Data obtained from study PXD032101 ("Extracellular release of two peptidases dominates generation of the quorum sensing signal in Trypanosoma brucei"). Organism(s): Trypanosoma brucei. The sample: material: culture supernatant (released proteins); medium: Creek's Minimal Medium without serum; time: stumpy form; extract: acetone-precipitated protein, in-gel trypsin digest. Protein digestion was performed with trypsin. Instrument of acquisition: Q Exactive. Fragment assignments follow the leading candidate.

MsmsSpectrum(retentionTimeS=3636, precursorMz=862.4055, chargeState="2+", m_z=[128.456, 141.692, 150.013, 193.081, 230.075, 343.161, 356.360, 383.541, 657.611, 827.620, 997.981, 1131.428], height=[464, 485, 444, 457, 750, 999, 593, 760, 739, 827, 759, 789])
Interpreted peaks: 230.075 -> b(2); 343.161 -> b(3)
Top hit: DNLALWTEDAHPEGR, weak, 60%
Measured neutral mass: 1722.796 Da